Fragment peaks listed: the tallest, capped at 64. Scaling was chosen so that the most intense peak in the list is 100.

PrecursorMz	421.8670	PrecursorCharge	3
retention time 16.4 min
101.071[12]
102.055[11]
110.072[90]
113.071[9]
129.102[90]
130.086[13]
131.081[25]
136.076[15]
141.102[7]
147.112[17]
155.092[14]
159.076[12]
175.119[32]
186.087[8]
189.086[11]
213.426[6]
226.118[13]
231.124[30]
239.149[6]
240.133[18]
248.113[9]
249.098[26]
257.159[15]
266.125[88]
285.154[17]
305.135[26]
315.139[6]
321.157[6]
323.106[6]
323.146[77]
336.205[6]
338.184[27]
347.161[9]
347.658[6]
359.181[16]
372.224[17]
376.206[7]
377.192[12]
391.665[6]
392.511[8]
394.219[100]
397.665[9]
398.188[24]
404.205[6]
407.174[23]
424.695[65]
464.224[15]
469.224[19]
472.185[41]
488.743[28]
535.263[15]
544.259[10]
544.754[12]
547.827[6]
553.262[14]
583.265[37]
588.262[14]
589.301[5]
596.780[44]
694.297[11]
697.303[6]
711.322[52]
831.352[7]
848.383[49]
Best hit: ASEKHQNMYR
Certainty: 0.99
Modifications: none | Chemical formula: C52H82N18O17S | Monoisotopic mass: 1262.5826 Da | Precursor error: -2.7 ppm | Share of listed intensity explained: 56% | Source protein: Carnitine O-palmitoyltransferase 1, muscle isoform (Cpt1b, Q924X2) | Position in protein: 636-645 | Organism: Mus musculus | Precursor neutral mass: 1262.579 Da | Order taken from the database: none
Assigned peaks:
101.071[12] [imm(Q)]
102.055[11] [imm(E)]
110.072[90] [imm(H)]
113.071[9] [?]
129.102[90] [?]
130.086[13] [?]
131.081[25] [a2]
136.076[15] [imm(Y)]
141.102[7] [?]
147.112[17] [?]
155.092[14] [?]
159.076[12] [b2]
175.119[32] [y1]
186.087[8] [?]
189.086[11] [?]
213.426[6] [?]
226.118[13] [?]
231.124[30] [?]
239.149[6] [?]
240.133[18] [?]
248.113[9] [?]
249.098[26] [?]
257.159[15] [?]
266.125[88] [int HQ]
285.154[17] [?]
305.135[26] [?]
315.139[6] [?]
321.157[6] [y2-NH3]
323.106[6] [?]
323.146[77] [?]
336.205[6] [?]
338.184[27] [y2]
347.161[9] [?]
347.658[6] [y5-NH3++]
359.181[16] [?]
372.224[17] [?]
376.206[7] [?]
377.192[12] [?]
391.665[6] [?]
392.511[8] [?]
394.219[100] [int KHQ]
397.665[9] [?]
398.188[24] [b7++]
404.205[6] [?]
407.174[23] [?]
424.695[65] [y6++]
464.224[15] [?]
469.224[19] [y3]
472.185[41] [?]
488.743[28] [y7++]
535.263[15] [b5-H2O]
544.259[10] [y8-H2O++]
544.754[12] [y8-NH3++]
547.827[6] [?]
553.262[14] [?]
583.265[37] [y4]
588.262[14] [y9-NH3++]
589.301[5] [?]
596.780[44] [y9++]
694.297[11] [y5-NH3]
697.303[6] [?]
711.322[52] [y5]
831.352[7] [y6-NH3]
848.383[49] [y6]

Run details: Source species: Mus musculus. Conditions of this sample: genotype: wild type; material: kidney; extract: integral membrane fraction (carbonate-extracted); time: adult. Protein cleavage by trypsin.